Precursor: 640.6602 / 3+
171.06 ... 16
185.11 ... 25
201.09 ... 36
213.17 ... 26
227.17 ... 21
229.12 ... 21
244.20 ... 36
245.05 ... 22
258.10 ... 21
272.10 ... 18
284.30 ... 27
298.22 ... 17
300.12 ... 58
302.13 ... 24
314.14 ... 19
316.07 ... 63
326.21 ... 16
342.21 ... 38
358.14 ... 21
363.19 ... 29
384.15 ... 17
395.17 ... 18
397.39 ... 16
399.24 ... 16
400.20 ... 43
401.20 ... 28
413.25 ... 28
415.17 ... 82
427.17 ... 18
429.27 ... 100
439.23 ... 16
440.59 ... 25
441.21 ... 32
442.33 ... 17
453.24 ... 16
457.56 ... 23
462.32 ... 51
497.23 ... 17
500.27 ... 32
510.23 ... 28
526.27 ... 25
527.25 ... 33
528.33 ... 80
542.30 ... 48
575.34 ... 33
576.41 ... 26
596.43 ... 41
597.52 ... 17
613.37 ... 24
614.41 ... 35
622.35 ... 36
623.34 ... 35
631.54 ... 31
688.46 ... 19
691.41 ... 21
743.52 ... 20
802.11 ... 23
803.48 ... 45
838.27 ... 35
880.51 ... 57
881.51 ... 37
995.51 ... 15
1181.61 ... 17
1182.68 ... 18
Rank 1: LNQAVAEGNGYDLLVMGR [90%]
Modified residues: none
Molecular formula: C82H134N24O27S
Monoisotopic mass: 1918.9571 Da
Share of listed intensity explained: 12%
Bond coverage: 7 of 17
Precursor neutral mass: 1918.959 Da
Ion assignments: 363.19 [y3] | 399.24 [a4] | 427.17 [b4] | 462.32 [y4] | 526.27 [b5] | 575.34 [y5] | 688.46 [y6] | 803.48 [y7]

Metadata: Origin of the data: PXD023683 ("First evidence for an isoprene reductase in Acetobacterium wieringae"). Conditions of this sample: organism: enrichment culture (Acetobacterium wieringae and Comamonas sp.); material: cells; medium: H2/bicarbonate minimal medium; treatment: no isoprene; time: 10 days. Protease: trypsin. The peptide ions were fragmented by HCD; the mass spectrometer was Orbitrap Fusion Lumos. Fragment tolerance: 0.5 m/z.